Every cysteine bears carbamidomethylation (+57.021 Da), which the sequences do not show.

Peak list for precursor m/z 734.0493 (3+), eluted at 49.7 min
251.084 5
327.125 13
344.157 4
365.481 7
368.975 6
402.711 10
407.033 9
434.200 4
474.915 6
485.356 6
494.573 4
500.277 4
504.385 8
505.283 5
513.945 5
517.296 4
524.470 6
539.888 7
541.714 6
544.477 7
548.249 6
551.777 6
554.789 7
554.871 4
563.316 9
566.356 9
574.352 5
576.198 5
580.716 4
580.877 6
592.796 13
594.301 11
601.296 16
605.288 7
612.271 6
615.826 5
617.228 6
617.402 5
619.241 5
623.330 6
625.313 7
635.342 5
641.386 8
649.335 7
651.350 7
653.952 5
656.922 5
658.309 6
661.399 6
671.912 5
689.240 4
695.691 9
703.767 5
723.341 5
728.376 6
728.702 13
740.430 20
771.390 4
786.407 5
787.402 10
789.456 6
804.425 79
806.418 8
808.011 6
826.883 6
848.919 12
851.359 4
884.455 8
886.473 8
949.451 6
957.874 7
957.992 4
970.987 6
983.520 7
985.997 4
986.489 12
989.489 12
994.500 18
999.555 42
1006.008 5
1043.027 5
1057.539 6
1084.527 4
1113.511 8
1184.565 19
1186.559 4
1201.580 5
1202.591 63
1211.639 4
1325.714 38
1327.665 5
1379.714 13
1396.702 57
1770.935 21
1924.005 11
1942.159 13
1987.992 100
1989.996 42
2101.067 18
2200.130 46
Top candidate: VIGYARPELPDNAPAM(ox)TQIK, probability 90%
Modified residues: oxidation on M16 | Backbone bonds with an ion: 8 of 19 | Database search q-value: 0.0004 | Observed mass: 2199.126 Da
Matched peaks:
mz,ion
804.425,y7
402.711,y7^2+
989.489,y9
1201.580,y11
601.296,y11^2+
884.455,y16^2+
1987.992,y18
994.500,y18^2+
2101.067,y19
886.473,b8
999.555,b9
500.277,b9^2+
1211.639,b11
1396.702,b13
970.987,b18^2+
740.430,y7-CH4SO
786.407,y7-H2O
787.402,y7-NH3
1184.565,y11-NH3
649.335,y12-NH3^2+
985.997,y18-NH3^2+
1379.714,b13-NH3
728.376,p-NH3^3+
2200.130,p

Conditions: Proteolysis: trypsin. These spectra were measured on timsTOF Pro.